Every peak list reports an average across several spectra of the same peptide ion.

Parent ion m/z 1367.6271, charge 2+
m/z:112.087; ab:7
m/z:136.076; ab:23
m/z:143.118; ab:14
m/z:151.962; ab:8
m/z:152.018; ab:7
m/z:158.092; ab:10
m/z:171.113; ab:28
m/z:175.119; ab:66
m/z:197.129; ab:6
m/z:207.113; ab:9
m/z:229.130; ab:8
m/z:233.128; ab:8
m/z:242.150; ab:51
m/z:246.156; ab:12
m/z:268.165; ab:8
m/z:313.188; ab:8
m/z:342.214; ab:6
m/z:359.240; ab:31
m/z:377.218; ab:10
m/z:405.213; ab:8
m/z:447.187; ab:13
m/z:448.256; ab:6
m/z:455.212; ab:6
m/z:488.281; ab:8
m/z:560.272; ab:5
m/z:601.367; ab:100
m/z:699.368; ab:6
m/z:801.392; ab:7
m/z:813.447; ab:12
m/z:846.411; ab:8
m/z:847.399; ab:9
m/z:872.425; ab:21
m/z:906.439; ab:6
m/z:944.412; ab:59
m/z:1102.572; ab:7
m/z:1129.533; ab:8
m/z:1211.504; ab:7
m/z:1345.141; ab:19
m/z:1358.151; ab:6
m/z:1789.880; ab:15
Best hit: GLAYAPYADLVWC[Phospho]ETSTPDLELAR
ID confidence: probable, 90%
Calculated mass: 2733.2397 Da; Matched intensity: 66%; Source protein: Isocitrate lyase (aceA, P0A9G6); Position in protein: 276-299; Organism: Escherichia coli; Order not shown by the fragments: G1-L2, A5-E14, T15-T17, P18-D19
What each peak is:
112.09	imm R-NH3
136.08	imm Y
143.12	a2
158.09	y1-NH3
171.11	b2
175.12	y1
229.13	y2-NH3
242.15	b3
246.16	y2
342.21	y3-NH3
359.24	y3
377.22	a4
405.21	b4
447.19	internal-PYAD
455.21	internal-PDLE
488.28	y4
560.27	internal-PYADL
601.37	y5
699.37	y6-NH3
813.45	y7
1102.57	y10

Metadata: Organism(s): Escherichia coli. How were the ions fragmented? By HCD.